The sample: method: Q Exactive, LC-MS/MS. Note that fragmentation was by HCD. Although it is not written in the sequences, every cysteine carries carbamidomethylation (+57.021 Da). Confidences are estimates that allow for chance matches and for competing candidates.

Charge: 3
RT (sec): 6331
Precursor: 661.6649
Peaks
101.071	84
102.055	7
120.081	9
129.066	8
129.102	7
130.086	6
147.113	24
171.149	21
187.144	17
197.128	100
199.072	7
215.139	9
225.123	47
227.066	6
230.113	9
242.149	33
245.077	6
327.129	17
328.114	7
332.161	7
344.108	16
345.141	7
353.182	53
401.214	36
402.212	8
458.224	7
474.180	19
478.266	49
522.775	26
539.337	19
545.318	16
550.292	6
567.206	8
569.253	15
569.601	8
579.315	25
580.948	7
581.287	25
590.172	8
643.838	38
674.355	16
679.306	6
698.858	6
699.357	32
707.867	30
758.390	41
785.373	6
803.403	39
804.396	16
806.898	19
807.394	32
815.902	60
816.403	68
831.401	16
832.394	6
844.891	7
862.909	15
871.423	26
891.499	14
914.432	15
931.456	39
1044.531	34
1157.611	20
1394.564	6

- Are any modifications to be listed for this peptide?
  Yes. Present: cyclisation to pyroglutamate on the N-terminus.

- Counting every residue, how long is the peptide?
  It contains 16 residues.

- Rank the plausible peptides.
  {"[-17.0265]-QLQDTQELLQEENRQK": "99%"}

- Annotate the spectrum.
  Imm-Q at 101.071; Imm-E at 102.055; y1-H2O at 129.102; y1-NH3 at 130.086; y1 at 147.113; a2 at 197.128; b2 at 225.123; int. TQ at 230.113; int. LQ at 242.149; int. QDT-H2O at 327.129; int. QDT at 345.141; b3 at 353.182; int. LQDT at 458.224; int. DTQE at 474.180; y8++ at 522.775; y4 at 545.318; b5 at 569.253; y9++ at 579.315; y10++ at 643.838; y5 at 674.355; b6-H2O at 679.306; y11-H2O++ at 698.858; y11-NH3++ at 699.357; y11++ at 707.867; y12++ at 758.390; y6 at 803.403; y13-H2O++ at 806.898; y13-NH3++ at 807.394; y13++ at 815.902; y13++ iso1 at 816.403; y14-NH3++ at 871.423; y7-NH3 at 914.432; y7 at 931.456; y8 at 1044.531

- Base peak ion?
  It is a2 at m/z 197.128: the first 2 residues (QL), charge 1+, minus CO.

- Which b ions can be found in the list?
  b2, b3 and b5.